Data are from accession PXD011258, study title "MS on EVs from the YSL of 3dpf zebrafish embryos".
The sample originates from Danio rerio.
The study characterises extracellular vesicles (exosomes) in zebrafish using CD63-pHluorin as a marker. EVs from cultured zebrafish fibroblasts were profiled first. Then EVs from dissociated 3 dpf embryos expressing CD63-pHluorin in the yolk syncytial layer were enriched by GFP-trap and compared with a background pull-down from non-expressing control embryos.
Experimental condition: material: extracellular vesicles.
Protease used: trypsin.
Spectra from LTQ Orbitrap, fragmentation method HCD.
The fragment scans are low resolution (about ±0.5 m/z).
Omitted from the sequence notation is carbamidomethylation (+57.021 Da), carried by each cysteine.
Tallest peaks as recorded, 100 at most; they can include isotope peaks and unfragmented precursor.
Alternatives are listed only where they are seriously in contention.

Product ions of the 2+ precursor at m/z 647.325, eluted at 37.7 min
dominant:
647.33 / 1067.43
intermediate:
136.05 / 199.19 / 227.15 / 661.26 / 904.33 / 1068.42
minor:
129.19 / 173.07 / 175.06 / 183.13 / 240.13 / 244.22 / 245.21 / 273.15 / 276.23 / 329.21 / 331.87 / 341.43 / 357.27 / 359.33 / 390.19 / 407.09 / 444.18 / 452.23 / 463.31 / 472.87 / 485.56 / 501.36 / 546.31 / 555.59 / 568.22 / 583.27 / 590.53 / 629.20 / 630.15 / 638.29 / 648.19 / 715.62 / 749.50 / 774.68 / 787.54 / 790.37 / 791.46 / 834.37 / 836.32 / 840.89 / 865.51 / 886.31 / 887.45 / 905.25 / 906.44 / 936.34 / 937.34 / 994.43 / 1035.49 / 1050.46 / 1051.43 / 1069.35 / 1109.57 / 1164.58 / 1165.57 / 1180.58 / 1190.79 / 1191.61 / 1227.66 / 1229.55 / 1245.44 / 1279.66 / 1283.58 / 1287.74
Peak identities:
* 136.05 = imm. Y
* 175.06 = y1
* 199.19 = a2
* 227.15 = b2
* 276.23 = y2
* 357.27 = y3-H2O
* 390.19 = b3
* 546.31 = y5
* 638.29 = p-H2O^2+
* 661.26 = y6
* 790.37 = y7
* 791.46 = y7 13C
* 834.37 = a7
* 886.31 = y8-H2O
* 887.45 = y8-NH3
* 904.33 = y8
* 905.25 = y8 13C
* 1050.46 = y9-NH3
* 1051.43 = y9-NH3 13C
* 1067.43 = y9
* 1068.42 = y9 13C
* 1180.58 = y10
Best match: IIYNEDNGVTR
Assignment confidence: 0.99
Mods: none
Monoisotopic mass: 1292.6361 Da
From protein: Ribosomal protein L4 (rpl4, Q7ZW95)
Organism: Danio rerio
Measured neutral mass: 1292.635 Da
Order not fixed by the main ion series: N7-V9